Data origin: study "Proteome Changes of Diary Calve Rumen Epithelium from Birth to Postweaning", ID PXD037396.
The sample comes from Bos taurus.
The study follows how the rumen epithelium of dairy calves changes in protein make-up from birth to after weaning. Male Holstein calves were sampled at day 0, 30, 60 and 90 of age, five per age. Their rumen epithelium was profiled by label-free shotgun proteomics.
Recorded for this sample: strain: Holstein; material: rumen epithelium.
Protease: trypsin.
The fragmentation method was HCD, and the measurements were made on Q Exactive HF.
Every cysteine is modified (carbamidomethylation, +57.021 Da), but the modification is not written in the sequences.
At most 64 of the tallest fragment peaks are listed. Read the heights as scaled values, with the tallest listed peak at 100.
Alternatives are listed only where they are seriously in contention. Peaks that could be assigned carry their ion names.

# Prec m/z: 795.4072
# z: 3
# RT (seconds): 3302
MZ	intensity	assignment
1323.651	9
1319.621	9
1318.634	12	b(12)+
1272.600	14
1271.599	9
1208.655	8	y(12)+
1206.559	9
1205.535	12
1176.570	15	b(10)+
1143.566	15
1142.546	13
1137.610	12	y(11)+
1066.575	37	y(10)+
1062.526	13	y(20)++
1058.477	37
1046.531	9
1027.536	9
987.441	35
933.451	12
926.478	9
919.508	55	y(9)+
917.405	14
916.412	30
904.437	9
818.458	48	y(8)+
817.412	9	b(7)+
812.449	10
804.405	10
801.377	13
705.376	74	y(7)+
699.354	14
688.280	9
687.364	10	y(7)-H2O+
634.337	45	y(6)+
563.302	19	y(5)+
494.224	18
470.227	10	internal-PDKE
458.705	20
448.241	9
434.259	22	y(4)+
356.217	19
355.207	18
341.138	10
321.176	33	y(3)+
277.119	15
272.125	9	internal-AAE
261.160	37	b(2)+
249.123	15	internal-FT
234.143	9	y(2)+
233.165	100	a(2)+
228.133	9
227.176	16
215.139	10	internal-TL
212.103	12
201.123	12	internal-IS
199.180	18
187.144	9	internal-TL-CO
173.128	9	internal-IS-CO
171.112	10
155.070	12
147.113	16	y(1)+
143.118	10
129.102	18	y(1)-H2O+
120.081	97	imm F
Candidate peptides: {"LFPDKESMLDAAFTLAAEISSK": 0.99}
Modifications: none | Molecular formula: C107H170N24O35S | Monoisotopic mass: 2383.1981 Da | Mass error: +0.7 ppm | Matched intensity: 60% | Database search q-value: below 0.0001 | Precursor neutral mass: 2383.200 Da